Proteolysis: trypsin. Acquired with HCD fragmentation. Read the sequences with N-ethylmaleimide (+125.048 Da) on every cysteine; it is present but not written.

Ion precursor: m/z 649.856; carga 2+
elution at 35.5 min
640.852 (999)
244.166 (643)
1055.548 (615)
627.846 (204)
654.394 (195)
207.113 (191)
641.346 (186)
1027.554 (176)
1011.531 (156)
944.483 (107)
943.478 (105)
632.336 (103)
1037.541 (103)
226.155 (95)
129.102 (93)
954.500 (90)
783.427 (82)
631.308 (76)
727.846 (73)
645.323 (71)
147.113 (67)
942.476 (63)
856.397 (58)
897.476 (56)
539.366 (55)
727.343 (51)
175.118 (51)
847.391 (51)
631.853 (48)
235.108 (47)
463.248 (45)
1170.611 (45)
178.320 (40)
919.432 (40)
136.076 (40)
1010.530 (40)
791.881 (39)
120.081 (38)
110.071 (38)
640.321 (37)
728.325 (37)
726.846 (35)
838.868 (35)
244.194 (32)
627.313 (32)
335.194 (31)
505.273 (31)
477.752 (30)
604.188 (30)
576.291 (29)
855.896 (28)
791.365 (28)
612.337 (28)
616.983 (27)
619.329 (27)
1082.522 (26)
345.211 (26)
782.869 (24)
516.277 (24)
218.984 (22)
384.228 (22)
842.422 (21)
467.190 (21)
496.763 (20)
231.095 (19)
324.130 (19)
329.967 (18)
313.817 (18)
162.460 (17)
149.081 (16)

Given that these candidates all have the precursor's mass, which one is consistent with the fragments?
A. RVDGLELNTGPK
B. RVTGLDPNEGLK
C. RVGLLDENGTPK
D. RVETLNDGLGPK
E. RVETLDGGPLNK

RVGLLDENGTPK (C). How many b and y ions does each candidate match? 6 for A, 2 for B, 11 for C, 3 for D and 2 for E.

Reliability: very strong
Peak assignments: 147.113 (y(1)) | 244.166 (y(2)) | 345.211 (y(3)) | 516.277 (y(5)) | 645.323 (y(6)) | 539.366 (b(5)) | 654.394 (b(6)) | 897.476 (b(8)) | 954.500 (b(9)) | 477.752 (b(9) 2+) | 1055.548 (b(10)) | 129.102 (y(1)-H2O) | 226.155 (y(2)-H2O) | 384.228 (y(4)-H2O) | 627.313 (y(6)-H2O) | 856.397 (y(8)-NH3) | 1037.541 (b(10)-H2O) | 1027.554 (a(10)) | 640.852 (p-H2O 2+) | 641.346 (p-NH3 2+)